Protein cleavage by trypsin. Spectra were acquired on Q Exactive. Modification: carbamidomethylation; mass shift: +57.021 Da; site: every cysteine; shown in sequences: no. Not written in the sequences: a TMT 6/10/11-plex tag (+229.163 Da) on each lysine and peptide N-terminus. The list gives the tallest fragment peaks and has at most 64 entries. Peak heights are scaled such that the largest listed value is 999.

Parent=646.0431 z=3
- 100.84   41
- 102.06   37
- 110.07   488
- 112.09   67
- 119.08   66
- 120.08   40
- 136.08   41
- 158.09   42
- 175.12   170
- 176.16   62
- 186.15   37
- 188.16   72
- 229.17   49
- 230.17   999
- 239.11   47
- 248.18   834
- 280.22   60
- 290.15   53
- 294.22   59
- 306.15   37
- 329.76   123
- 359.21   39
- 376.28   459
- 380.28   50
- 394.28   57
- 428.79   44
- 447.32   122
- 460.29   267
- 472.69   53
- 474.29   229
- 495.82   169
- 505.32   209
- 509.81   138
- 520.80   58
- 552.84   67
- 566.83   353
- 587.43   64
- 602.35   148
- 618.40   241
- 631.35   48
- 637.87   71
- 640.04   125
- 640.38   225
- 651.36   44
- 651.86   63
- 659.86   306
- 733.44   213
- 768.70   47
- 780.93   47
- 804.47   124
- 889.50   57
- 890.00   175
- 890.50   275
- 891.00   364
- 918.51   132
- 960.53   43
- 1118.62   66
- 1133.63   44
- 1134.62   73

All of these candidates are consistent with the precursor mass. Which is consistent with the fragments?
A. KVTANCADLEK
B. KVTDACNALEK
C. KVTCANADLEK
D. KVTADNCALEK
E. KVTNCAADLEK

Option C.

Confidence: 0.99
Fragment ions: immonium E at 102.06; cleaved tag at 230.17; b(1)++ at 294.22; y(1) at 376.28; b(3)++ at 394.28; b(4)++ at 474.29; y(2) at 505.32; b(5)++ at 509.81; b(6)++ at 566.83; b(1) at 587.43; b(7)++ at 602.35; y(3) at 618.40; precursor-H2O+++ at 640.04; precursor-NH3+++ at 640.38; b(8)++ at 659.86; y(4) at 733.44; b(10)++ at 780.93; y(5) at 804.47; y(6) at 918.51